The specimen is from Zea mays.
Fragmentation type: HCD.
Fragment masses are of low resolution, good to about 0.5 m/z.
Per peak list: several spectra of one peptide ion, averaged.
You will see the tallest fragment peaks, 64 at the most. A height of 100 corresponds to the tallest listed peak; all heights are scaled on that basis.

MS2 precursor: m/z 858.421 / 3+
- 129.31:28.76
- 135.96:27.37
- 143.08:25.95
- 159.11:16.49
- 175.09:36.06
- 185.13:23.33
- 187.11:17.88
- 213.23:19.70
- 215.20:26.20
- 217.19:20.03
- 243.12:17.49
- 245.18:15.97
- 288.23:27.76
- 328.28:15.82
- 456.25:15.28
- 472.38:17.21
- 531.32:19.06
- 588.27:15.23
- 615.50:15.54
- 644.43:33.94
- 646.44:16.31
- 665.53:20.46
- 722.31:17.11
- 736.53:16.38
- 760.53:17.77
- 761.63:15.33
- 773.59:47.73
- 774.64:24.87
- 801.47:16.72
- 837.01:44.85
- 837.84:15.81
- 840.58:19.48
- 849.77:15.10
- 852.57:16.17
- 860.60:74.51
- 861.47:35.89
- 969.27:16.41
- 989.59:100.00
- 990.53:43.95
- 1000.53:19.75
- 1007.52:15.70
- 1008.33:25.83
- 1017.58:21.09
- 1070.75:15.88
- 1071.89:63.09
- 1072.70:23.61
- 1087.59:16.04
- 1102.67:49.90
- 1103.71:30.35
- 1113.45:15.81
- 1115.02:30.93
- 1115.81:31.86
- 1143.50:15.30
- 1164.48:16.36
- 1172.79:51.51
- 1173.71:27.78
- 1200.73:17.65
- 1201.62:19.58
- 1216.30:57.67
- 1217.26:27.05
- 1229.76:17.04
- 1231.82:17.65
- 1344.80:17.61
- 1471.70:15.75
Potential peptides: {"AASN(deam)SGAGRPFPDLEIESELNELR": 0.99}
Mods: deamidation on N4
Molecular formula: C109H173N31O41
Calculated monoisotopic mass: 2572.2405 Da
Explained intensity: 56%
Bonds covered: 16 of 23
Peak annotations: 143.08 = b2, 175.09 = y1, 288.23 = y2, 328.28 = b4-NH3, 531.32 = y4, 615.50 = b13^2+, 644.43 = y5, 736.53 = b15^2+, 773.59 = y6, 774.64 = y6 iso1, 860.60 = y7, 861.47 = y7 iso1, 989.59 = y8, 990.53 = y8 iso1, 1000.53 = b11-NH3, 1007.52 = y17^2+, 1017.58 = b11, 1071.89 = y19^2+, 1102.67 = y9, 1103.71 = y9 iso1, 1115.02 = y20^2+, 1143.50 = b22^2+, 1172.79 = y21^2+, 1216.30 = y22^2+, 1229.76 = b13, 1231.82 = y10, 1344.80 = y11, 1471.70 = b15